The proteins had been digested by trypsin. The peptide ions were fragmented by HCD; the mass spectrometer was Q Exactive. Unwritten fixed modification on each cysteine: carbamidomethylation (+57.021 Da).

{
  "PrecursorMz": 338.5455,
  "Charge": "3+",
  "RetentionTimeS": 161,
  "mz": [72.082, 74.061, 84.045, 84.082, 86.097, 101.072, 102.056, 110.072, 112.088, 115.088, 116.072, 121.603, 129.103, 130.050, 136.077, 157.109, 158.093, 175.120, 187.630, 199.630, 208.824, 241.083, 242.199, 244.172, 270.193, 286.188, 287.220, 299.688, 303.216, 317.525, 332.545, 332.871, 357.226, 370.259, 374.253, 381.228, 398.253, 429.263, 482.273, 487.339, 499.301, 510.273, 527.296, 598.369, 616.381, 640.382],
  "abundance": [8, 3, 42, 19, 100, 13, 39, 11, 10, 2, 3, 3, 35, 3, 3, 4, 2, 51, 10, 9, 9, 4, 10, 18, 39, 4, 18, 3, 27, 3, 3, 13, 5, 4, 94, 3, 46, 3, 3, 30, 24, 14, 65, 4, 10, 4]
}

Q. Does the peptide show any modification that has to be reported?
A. No modifications to list.

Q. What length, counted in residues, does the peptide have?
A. Peptide length = 8 residues.

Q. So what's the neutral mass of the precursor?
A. Mass (neutral) 1012.615 Da, computed as (m/z − 1.00728) × 3.

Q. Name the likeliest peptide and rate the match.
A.
* RLQELAKR [very strong, 99%]

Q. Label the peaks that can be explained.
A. imm(E-H2O) (84.045); imm(K-NH3) (84.082); imm(L/I) (86.097); imm(Q) (101.072); imm(E) (102.056); imm(R-NH3) (112.088); y1-H2O (157.109); y1-NH3 (158.093); y1 (175.120); y3(2+) (187.630); b3(2+) (199.630); a2 (242.199); y4(2+) (244.172); b2 (270.193); y2-NH3 (286.188); y5-H2O(2+) (299.688); y2 (303.216); precursor-H2O(3+) (332.545); precursor-NH3(3+) (332.871); y3-NH3 (357.226); a3 (370.259); y3 (374.253); b3-NH3 (381.228); b3 (398.253); y7(2+) (429.263); y4 (487.339); a4 (499.301); b4-NH3 (510.273); b4 (527.296); y5-H2O (598.369); y5 (616.381); b5 (640.382)

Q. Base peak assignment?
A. m/z 86.097, ion imm(L/I), the immonium ion of leucine or isoleucine.